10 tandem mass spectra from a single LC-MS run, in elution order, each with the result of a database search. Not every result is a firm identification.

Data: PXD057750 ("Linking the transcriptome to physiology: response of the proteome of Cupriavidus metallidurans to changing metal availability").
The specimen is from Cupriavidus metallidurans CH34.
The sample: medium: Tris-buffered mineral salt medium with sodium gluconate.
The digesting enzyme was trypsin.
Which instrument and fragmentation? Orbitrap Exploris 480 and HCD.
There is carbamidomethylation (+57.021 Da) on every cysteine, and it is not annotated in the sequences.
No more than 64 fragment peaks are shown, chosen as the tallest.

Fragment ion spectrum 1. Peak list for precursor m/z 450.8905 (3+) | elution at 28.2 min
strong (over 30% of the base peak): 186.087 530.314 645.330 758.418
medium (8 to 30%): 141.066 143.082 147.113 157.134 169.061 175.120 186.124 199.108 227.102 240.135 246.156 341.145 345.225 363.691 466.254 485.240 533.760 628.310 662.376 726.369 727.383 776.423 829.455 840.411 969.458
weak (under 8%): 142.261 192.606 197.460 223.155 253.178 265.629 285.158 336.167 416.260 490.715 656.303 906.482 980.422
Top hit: ANVPENPVHM(ox)AR (0.99)
Monoisotopic mass: 1349.6510 Da | Cleavages seen: 8 of 11 | Source protein: Arylformamidase (Rmet_2822, Q1LJI1) | Residues: 37-48 | Precursor neutral mass: 1349.650 Da | Order not fixed by the main ion series: A1-N2, P7-V8, H9-M10
Peak annotations:
b2-NH3 169.061
y1 175.120
b2 186.087
y2 246.156
y4(2+) 265.629
b3 285.158
int(PEN) 341.145
y6(2+) 363.691
y4-CH4SO 466.254
y8(2+) 485.240
y9(2+) 533.760
y6-CH4SO 662.376
y6 726.369
y7 840.411
y8 969.458

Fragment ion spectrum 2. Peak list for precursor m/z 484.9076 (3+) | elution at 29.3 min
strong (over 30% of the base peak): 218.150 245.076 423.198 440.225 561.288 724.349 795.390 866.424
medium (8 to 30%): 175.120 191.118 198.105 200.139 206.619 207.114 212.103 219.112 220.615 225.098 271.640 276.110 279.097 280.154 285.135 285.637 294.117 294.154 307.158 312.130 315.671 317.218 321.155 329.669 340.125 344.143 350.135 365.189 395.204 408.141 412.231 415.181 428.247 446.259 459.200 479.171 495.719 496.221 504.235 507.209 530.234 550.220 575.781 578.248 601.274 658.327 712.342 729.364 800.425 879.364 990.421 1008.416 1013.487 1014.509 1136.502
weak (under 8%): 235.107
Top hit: KSSHFAAYDEVAK (0.99)
Monoisotopic mass: 1451.7045 Da | Cleavages seen: 9 of 12 | Source protein: Glutamate-cysteine ligase (gshA, Q1LRU8) | Residues: 210-222 | Precursor neutral mass: 1451.701 Da | Order not fixed by the main ion series: K1-S3, A12-K13
Peak annotations:
int(FA-CO) 191.118
y2-H2O 200.139
int(AY-CO) 207.114
b4-NH3(2+) 212.103
y2 218.150
int(FA) 219.112
b4(2+) 220.615
int(SH) 225.098
int(AY) 235.107
int(DE) 245.076
int(YD) 279.097
int(HF) 285.135
b5-NH3(2+) 285.637
int(SSH-H2O) 294.117
b5(2+) 294.154
int(SSH) 312.130
y3 317.218
b6-NH3(2+) 321.155
b6(2+) 329.669
int(DEV) 344.143
int(AYD) 350.135
b7(2+) 365.189
int(YDE) 408.141
a4 412.231
int(DEVA) 415.181
b4-NH3 423.198
y4-H2O 428.247
b4 440.225
y4 446.259
int(SSHF) 459.200
b9-NH3(2+) 495.719
b9(2+) 504.235
int(YDEV) 507.209
y5 561.288
y10(2+) 575.781
b6 658.327
b7-NH3 712.342
y6 724.349
b7 729.364
y7 795.390
y8 866.424
b9-NH3 990.421
y9 1013.487
b10 1136.502

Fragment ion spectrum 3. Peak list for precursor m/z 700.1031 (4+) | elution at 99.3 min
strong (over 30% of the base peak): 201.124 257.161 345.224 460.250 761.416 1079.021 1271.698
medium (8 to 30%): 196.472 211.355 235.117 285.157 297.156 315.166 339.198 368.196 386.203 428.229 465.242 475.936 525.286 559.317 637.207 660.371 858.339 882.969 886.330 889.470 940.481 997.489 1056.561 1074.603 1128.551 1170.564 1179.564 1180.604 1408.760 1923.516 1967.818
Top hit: GVAGGVTVYDDFAHHPTAIQTTVDGLR (0.90)
Monoisotopic mass: 2796.3831 Da | Cleavages seen: 12 of 26 | Source protein: UDP-N-acetylmuramate--L-alanyl-gamma-D-glutamyl-meso-2,6-diaminoheptandioate ligase (mpl, Q1LIU4) | Residues: 340-366 | Precursor neutral mass: 2796.383 Da | Order not fixed by the main ion series: G1-G4, G5-T7, D10-H14, P16-I19, G25-R27
Peak annotations:
int(VT) 201.124
int(HP) 235.117
a4 257.161
b4 285.157
int(GGVT) 315.166
y3 345.224
y4 460.250
y5 559.317
y6 660.371
y7 761.416
y8 889.470
y18(2+) 997.489
y10-NH3 1056.561
y19(2+) 1079.021
y20(2+) 1128.551
y21-NH3(2+) 1170.564
y12 1271.698
y13 1408.760

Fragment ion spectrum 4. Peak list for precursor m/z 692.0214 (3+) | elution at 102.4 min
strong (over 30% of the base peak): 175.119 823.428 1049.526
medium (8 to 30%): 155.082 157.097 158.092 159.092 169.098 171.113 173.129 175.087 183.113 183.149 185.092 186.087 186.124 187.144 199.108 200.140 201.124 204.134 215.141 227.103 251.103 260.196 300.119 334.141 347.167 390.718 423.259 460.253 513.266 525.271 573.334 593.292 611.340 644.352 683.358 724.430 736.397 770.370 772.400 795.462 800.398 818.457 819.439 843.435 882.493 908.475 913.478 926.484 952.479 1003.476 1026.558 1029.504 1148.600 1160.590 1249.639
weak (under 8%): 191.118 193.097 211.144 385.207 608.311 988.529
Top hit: KMPSSLQAADYSAISTYLK (0.99)
Monoisotopic mass: 2073.0452 Da | Cleavages seen: 11 of 18 | Source protein: ABC-type transporter, periplasmic component (Rmet_3518, Q1LHI6) | Residues: 300-318 | Precursor neutral mass: 2073.042 Da | Order not fixed by the main ion series: K1-L6, S15-T16, L18-K19
Peak annotations:
y2 260.196
y3 423.259
y5 611.340
b6 644.352
y6 724.430
b7 772.400
y7 795.462
b8 843.435
y8 882.493
b10 1029.504
y10 1160.590

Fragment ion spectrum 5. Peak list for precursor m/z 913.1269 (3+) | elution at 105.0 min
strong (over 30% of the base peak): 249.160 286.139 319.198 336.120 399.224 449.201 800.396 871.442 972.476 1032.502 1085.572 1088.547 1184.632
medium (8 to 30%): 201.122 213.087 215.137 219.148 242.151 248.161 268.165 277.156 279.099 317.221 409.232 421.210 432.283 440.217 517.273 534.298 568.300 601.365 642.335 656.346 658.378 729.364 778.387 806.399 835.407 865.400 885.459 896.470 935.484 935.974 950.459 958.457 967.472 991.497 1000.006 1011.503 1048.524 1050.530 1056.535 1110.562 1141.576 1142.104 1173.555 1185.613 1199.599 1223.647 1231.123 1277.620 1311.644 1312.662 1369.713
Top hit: IYDGLLETEVTEVQRGEM(ox)PEIATK (0.90)
Monoisotopic mass: 2736.3528 Da | Cleavages seen: 9 of 23 | Source protein: Phosphoenolpyruvate synthase (pps, Q1LNE0) | Residues: 465-488 | Precursor neutral mass: 2736.359 Da | Order not fixed by the main ion series: D3-G4, L6-E7, T8-M18, P19-E20, T23-K24
Peak annotations:
y2 248.161
a2 249.160
b2 277.156
int(DGL) 286.139
y3 319.198
int(YDG) 336.120
int(DGLL) 399.224
a4 421.210
y4 432.283
b4 449.201
y6 658.378
y17-CH4SO(2+) 935.484
b17-NH3(2+) 958.457
y17(2+) 967.472
y19(2+) 1088.547
y22(2+) 1231.123
y23(2+) 1312.662
Probable second peptide in the scan: AGVKPDQVSEVIM(ox)GQVLTAASGQNPAR, 3+, precursor 913.81. Ions: y6 642.335, y7 729.364, y9 871.442, y11 1085.572, y14 1369.713

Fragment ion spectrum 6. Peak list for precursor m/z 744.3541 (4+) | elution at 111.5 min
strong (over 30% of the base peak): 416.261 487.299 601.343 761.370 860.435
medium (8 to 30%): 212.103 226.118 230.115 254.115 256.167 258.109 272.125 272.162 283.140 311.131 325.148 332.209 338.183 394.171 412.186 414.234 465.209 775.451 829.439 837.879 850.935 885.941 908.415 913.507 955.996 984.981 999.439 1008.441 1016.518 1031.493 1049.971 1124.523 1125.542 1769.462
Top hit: EAAASALLADIDHHGCYYGVVCNAGLAR (0.90)
Monoisotopic mass: 2973.3862 Da | Cleavages seen: 10 of 27 | Source protein: 3-ketoacyl-(Acyl-carrier-protein) reductase (fabG, Q1LF20) | Residues: 66-93 | Precursor neutral mass: 2973.387 Da | Order not fixed by the main ion series: E1-A3, A4-L8, A9-D10, I11-Y18, G25-R28
Peak annotations:
int(AAS-H2O) 212.103
int(AAS) 230.115
b3-H2O 254.115
int(GVV) 256.167
b3 272.125
int(SAL) 272.162
b4-H2O 325.148
b5-H2O 412.186
y4 416.261
y5 487.299
y6 601.343
y7 761.370
y8 860.435
b19-H2O(2+) 999.439
b19(2+) 1008.441
y10 1016.518
y18(2+) 1031.493
y20(2+) 1124.523

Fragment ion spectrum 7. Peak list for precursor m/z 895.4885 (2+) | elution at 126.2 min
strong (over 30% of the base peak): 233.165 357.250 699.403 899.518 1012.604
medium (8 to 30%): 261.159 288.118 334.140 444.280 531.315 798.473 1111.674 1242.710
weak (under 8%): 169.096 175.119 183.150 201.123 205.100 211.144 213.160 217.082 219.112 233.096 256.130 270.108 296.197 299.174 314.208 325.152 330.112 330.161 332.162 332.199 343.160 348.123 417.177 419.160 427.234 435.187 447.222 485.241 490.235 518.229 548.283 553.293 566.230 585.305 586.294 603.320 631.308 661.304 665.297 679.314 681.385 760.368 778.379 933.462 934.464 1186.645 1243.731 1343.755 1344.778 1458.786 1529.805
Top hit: LFADTMVLTVPASSPIK (0.99)
Monoisotopic mass: 1788.9696 Da | Cleavages seen: 12 of 16 | Source protein: Periplasmic tricarboxylate binding receptor (TctC) (tctC, Q1LHF5) | Residues: 122-138 | Precursor neutral mass: 1788.962 Da | Order not fixed by the main ion series: L1-F2, P11-A12, P15-K17
Peak annotations:
int(PA) 169.096
int(PI-CO) 183.150
int(TV) 201.123
int(TM-CO) 205.100
int(PI) 211.144
int(VL) 213.160
int(DT) 217.082
int(FA) 219.112
int(TM) 233.096
a2 233.165
int(PAS) 256.130
b2 261.159
int(ADT-H2O) 270.108
int(ADT) 288.118
int(VLT-H2O) 296.197
int(VLT) 314.208
int(DTM-H2O) 330.112
int(TMV) 332.162
b3 332.199
int(FAD) 334.140
int(PASS) 343.160
int(DTM) 348.123
y3 357.250
int(ADTM) 419.160
int(FADT) 435.187
y4 444.280
b4 447.222
y5 531.315
int(PASSPI) 553.293
b6-H2O 661.304
b6 679.314
y7-H2O 681.385
y7 699.403
b7-H2O 760.368
b7 778.379
y8 798.473
y9 899.518
y10 1012.604
y11 1111.674
y12 1242.710
y13 1343.755
y14 1458.786
y15 1529.805

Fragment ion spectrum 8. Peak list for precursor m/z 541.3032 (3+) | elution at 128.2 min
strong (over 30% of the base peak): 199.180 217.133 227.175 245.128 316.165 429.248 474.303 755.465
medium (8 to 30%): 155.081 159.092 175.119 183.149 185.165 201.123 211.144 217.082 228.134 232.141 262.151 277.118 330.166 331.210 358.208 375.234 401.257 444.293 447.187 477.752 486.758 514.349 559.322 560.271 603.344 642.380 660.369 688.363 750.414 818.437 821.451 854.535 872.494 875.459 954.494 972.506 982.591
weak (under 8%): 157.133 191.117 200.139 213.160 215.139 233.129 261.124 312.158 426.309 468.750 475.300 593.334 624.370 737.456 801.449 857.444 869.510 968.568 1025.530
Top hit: KLPYADLAFEVLSR (0.99)
Monoisotopic mass: 1620.8875 Da | Cleavages seen: 8 of 13 | Source protein: Threonine synthase (thrC, Q1LLY2) | Residues: 48-61 | Precursor neutral mass: 1620.888 Da | Order not fixed by the main ion series: K1-D6
Peak annotations:
y1 175.119
y2 262.151
y3-NH3 358.208
y3 375.234
int(PYAD) 447.187
y4 474.303
int(PYADL) 560.271
y5 603.344
a6 660.369
b6 688.363
y6 750.414
b7 801.449
y7 821.451
b8 872.494

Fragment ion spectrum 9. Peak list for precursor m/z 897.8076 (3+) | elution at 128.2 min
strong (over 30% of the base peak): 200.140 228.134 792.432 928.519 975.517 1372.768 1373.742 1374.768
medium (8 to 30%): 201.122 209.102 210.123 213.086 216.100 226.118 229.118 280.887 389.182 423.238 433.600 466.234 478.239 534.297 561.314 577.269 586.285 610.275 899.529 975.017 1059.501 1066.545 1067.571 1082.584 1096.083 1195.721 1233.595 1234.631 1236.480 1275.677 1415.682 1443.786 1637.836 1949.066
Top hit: QVSSVEIPDVGHAPTFVDAAQIAIAR (0.60)
Precursor neutral mass: 2690.401 Da
Peak annotations:
a2 200.140
b2-H2O 210.123
b2 228.134
int(PDVGHA) 577.269
y9 928.519
y19(2+) 975.017
y19(2+) 13C 975.517
y21(2+) 1096.083
y13 1372.768
y14 1443.786

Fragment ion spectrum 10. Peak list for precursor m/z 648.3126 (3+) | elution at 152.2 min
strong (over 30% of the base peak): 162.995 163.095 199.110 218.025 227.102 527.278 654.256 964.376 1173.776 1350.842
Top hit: GGAELVLLPEYFCMMGR (0.60)
Precursor neutral mass: 1941.916 Da
Peak annotations:
b6 527.278
y5 654.256
y7 964.376